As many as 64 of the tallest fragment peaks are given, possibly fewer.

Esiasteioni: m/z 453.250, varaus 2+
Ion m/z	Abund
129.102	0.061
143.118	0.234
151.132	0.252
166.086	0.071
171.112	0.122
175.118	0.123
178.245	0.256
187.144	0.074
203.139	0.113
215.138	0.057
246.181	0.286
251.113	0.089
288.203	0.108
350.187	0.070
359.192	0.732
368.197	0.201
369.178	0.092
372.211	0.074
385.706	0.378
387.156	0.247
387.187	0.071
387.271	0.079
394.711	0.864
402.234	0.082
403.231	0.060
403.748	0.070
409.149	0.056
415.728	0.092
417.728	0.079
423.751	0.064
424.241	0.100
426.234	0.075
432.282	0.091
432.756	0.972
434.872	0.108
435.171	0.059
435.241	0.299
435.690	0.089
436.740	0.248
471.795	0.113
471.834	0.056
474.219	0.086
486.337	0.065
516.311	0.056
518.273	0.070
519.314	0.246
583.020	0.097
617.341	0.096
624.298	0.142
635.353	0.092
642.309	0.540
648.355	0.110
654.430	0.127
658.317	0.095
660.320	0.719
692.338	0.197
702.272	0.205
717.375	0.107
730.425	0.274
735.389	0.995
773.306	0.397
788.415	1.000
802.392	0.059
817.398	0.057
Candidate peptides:
  GLSESSVKV (0.99)
Theoretical neutral mass: 904.4866 Da; Matched intensity: 53%; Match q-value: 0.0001; Source protein: Armadillo repeat-containing protein 8 (ARMC8, Q8IUR7); Position in protein: 392-400; Order taken from the database: G1-L2, S6-V7
Peak labels:
143.118 a2+
171.112 b2+
246.181 y2+
359.192 y7-H2O++
368.197 y7++
369.178 b4-H2O+
385.706 b8-H2O++
387.187 b4+
394.711 b8++
402.234 int. SSVK
432.282 y4+
474.219 b5+
519.314 y5+
642.309 b7-H2O+
648.355 y6+
660.320 b7+
717.375 y7-H2O+
735.389 y7+
788.415 b8+

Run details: The biological source of the sample is Homo sapiens. Sample details: material: CD34-enriched hematopoietic progenitor cells from mobilized blood; clinical group: benign (no hematological malignancy); extract: HLA class I peptides (W6/32 immunoaffinity); method: nano-LC-MS/MS, Orbitrap Fusion Lumos, CID, positive. The peptides were measured without protease digestion. Acquired with CID fragmentation.